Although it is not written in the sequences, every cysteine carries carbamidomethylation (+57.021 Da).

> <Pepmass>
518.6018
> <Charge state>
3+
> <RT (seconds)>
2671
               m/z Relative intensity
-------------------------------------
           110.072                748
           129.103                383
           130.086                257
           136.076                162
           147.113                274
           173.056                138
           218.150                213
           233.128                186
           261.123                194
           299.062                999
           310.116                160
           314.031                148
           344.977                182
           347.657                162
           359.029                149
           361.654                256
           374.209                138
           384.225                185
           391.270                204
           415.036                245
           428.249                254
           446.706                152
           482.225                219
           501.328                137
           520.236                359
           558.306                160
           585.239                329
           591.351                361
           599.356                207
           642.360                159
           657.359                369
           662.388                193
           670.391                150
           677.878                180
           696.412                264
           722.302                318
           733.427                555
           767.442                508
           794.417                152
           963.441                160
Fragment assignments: {"imm. H": 110.072, "y1-H2O": 129.103, "y1-NH3": 130.086, "imm. Y": 136.076, "y1": 147.113, "b1": 173.056, "y2": 218.150, "int. PY-CO": 233.128, "int. PY": 261.123, "b2": 310.116, "b5++": 361.654, "int. PYI": 374.209, "b7++": 446.706, "b8++": 482.225, "b4": 585.239, "y5": 591.351, "y6": 662.388, "b5": 722.302, "y7": 733.427, "b8": 963.441}
Leading candidate: (carb)-EHFQHVAAPYIAK - high
Mods: carbamylation on the N-terminus
Chemical formula: C72H104N20O19
Calculated monoisotopic mass: 1552.7787 Da
Error: +3.2 ppm
Species: Homo sapiens
Neutral mass: 1552.784 Da

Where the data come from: Organism: Homo sapiens. Digested with trypsin. Acquired with HCD fragmentation.